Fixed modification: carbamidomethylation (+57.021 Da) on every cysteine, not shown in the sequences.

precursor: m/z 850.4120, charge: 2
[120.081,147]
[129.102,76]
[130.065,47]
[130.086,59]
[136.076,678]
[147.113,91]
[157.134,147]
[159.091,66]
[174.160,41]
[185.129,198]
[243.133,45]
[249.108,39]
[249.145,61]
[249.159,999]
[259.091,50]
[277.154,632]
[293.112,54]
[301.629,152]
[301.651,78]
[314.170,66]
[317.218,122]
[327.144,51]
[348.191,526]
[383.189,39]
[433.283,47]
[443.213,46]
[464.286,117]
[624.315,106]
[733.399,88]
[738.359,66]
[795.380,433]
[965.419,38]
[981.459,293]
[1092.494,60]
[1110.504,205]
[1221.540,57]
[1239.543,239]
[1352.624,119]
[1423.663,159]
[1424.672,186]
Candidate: YIALEEWGNCFGIK
Posterior probability: 0.99
Next best: nothing close
PTMs: only the fixed ones
Monoisotopic mass: 1698.8076 Da
Share of listed intensity explained: 89%
Bonds covered: 11 of 13
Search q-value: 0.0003
Source protein: SPARC (sparc.S, Q7ZXF8)
Species: Xenopus laevis
Residues whose order the peaks leave open: Y1-I2, G12-I13
Identified fragments:
147.113	y_1
317.218	y_3
464.286	y_4
624.315	y_5
738.359	y_6
795.380	y_7
981.459	y_8
1110.504	y_9
1239.543	y_10
1352.624	y_11
1423.663	y_12
277.154	b_2
348.191	b_3
129.102	y_1-H2O
130.086	y_1-NH3
1092.494	y_9-H2O
1221.540	y_10-H2O
249.159	a_2
157.134	int. IA-CO
185.129	int. IA
243.133	int. LE
259.091	int. EE
314.170	int. ALE
443.213	int. ALEE
120.081	imm F
136.076	imm Y
159.091	imm W
1424.672	y_12 isotope

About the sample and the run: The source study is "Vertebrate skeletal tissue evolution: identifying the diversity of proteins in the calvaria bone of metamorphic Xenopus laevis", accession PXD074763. Sample source (organism): Xenopus laevis. Stage NF60 calvaria cleaned with collagenase/trypsin and dried, chondroitinase-treated, then extracted sequentially with 4 M guanidine (E1) and 0.5 M EDTA (E2). SP3 cleanup and trypsin digestion, reversed-phase nanoLC on UltiMate 3000 with Q Exactive HF-X, HCD. Recorded for this sample: material: calvaria bone (frontoparietal); time: stage NF60 (metamorphic tadpole). Digest: trypsin. Fragmentation by HCD; spectra measured on Q Exactive HF-X.